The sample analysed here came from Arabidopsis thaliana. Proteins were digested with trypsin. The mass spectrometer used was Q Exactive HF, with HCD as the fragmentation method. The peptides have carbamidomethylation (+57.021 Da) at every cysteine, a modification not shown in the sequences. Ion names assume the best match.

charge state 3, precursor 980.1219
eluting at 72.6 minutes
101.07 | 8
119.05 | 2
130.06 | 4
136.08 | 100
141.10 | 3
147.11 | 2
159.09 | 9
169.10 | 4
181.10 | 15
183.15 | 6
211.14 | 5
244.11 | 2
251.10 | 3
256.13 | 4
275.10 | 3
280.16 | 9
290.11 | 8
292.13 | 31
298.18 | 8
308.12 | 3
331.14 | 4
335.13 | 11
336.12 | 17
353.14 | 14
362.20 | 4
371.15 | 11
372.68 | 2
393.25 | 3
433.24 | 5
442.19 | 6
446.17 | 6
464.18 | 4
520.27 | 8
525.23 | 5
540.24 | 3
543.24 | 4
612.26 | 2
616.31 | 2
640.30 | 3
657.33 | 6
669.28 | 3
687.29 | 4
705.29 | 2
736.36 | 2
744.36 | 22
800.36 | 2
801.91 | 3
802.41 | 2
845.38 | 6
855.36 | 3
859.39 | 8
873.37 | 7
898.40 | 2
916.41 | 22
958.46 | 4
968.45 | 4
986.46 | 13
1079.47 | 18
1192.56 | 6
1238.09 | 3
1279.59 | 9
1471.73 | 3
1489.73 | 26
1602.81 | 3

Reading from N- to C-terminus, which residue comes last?
Lysine, K.

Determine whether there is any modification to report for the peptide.
Yes. Present: deamidation on N21.

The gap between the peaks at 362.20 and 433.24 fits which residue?
Difference 71.04, in line with alanine (A) (residue mass 71.04).

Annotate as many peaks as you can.
- 147.11: y1
- 362.20: y4
- 433.24: y5
- 520.27: y6
- 657.33: y7
- 744.36: y8
- 372.68: y8²⁺
- 859.39: y9
- 916.41: y10
- 1079.47: y11
- 540.24: y11²⁺
- 1192.56: y12
- 1279.59: y13
- 640.30: y13²⁺
- 1489.73: y15
- 1602.81: y16
- 801.91: y16²⁺
- 1238.09: y25²⁺
- 336.12: b3
- 464.18: b4
- 898.40: y10-H2O
- 736.36: y15-H2O²⁺
- 958.46: y19-NH3²⁺
- 446.17: b4-H2O
- 308.12: a3
- 141.10: internal PA-CO
- 169.10: internal PA
- 183.15: internal LP-CO
- 211.14: internal LP
- 244.11: internal GW
- 256.13: internal PAS
- 280.16: internal PLS-H2O
- 292.13: internal YQ
- 298.18: internal PLS
- 331.14: internal SGW
- 371.15: internal PASD
- 442.19: internal PASDA
- 543.24: internal PASDAT
- 101.07: immonium Q
- 136.08: immonium Y
- 159.09: immonium W

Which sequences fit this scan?
GDYQPASDATSGWLPLSLYGN[Deamidated]SHSAGSAK, 0.99

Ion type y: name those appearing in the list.
y1, y4, y5, y6, y7, y8, y9, y10, y11, y12, y13, y15, y16 and y25.

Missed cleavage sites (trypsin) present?
Count: 0.

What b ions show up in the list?
b3 and b4.

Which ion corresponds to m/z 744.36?
The identity of the m/z 744.36 peak is y8: the last 8 residues (SHSAGSAK), charge 1+.